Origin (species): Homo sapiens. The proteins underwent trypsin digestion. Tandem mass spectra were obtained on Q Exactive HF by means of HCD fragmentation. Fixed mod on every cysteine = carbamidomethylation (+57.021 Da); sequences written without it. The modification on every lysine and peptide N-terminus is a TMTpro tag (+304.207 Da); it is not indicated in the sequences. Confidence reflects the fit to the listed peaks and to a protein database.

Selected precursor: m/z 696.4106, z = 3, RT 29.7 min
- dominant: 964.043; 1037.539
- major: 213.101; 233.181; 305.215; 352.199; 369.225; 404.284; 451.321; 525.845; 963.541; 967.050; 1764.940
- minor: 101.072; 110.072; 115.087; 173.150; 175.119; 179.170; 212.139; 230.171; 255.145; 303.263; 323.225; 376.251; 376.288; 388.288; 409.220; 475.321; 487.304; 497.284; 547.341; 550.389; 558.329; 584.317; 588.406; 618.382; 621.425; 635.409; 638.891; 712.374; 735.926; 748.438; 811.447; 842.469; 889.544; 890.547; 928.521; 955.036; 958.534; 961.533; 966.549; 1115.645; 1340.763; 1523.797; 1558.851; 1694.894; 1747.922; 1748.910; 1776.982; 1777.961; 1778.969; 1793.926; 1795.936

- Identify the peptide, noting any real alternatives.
  VE[Methyl]AKPEVQSQPPR
Certainty: 90%

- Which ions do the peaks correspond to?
  Imm-Q at 101.072, y1 at 175.119, y2-NH3 at 255.145, cleaved tag at 305.215, y3-NH3 at 352.199, y3 at 369.225, a1 at 376.288, b1 at 404.284, y4 at 497.284, b4++ at 525.845, b2 at 547.341, y5 at 584.317, b3 at 618.382, b6++ at 638.891, y6 at 712.374, y7 at 811.447, y12++ at 842.469, y9 at 1037.539

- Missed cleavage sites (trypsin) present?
  None were missed.

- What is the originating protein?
  Ras GTPase-activating protein-binding protein 2 (G3BP2, Q9UN86), residues 278 to 290.

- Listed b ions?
  b1, b2, b3, b4 and b6.

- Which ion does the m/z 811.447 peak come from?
  The annotation at m/z 811.447 is y7, which stands for the last 7 residues (VQSQPPR), charge 1+.